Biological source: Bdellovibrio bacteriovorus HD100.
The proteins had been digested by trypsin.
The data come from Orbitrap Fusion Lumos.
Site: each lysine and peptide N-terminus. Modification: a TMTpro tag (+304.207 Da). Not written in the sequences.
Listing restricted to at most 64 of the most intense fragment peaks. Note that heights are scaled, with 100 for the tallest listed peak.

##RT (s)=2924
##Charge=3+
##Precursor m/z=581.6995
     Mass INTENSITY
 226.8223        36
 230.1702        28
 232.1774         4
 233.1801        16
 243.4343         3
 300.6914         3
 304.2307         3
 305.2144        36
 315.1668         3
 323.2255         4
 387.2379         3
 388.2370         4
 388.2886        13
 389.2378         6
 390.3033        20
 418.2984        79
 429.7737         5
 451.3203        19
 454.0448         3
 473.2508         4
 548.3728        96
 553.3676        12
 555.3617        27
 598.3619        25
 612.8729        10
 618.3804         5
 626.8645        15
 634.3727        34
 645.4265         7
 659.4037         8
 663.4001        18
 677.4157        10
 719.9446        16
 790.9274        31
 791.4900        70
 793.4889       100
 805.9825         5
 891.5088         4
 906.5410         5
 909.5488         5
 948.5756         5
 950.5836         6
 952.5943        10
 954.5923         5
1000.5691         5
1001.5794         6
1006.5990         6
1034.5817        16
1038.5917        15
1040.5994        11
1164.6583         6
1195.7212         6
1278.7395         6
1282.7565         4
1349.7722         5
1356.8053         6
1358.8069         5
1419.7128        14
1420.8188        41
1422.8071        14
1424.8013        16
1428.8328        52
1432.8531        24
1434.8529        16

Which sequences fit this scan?
LTDKEPK
Confidence in the match: secure, 99%

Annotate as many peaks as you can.
305.2144: cleaved tag; 390.3033: a1; 418.2984: b1; 451.3203: y1; 548.3728: y2; 555.3617: y4++; 598.3619: b5++; 612.8729: y5++; 634.3727: b3; 659.4037: y3-H2O; 663.4001: y6++; 677.4157: y3; 1195.7212: b5

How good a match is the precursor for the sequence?
The calculated value is m/z 581.6993, and the resulting error is +0.4 ppm.

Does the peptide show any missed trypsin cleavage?
The count is 1, after K4.

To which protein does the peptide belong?
L-aspartate oxidase (nadB, Q6MIM7), residues 415 to 421.